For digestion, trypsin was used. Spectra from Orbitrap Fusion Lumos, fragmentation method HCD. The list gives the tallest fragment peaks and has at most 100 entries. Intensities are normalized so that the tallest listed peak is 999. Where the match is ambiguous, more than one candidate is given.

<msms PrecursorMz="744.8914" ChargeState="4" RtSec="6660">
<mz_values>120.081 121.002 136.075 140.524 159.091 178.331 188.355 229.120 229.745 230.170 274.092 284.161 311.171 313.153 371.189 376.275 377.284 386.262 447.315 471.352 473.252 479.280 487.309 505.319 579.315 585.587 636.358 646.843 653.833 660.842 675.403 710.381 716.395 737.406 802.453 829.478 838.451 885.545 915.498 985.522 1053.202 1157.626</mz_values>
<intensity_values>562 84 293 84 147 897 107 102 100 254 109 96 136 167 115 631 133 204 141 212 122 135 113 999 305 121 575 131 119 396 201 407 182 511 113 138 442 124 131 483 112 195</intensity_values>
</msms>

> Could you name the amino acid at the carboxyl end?
Residue: lysine (K).

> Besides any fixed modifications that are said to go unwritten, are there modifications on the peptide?
Yes, it bears a TMT 6/10/11-plex tag on K2 and a TMT 6/10/11-plex tag on K23.

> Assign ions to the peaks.
mz,ion
505.319,y2+
376.275,y1+
636.358,y3+
120.081,Imm-F
737.406,y4+
985.522,y6+
838.451,y5+
710.381,b11++
660.842,b10++
579.315,b9++
136.075,Imm-Y
230.170,whole tag
471.352,b2+
1157.626,b9+
716.395,int(K[TMT6plex]WGD)
159.091,Imm-W
829.478,b5+
479.280,b7++
487.309,y2-H2O+
229.120,int(VE)

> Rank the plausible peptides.
IK[TMT6plex]WGDAGAEYVVESTGVFTTMEK[TMT6plex]
P(correct): 99%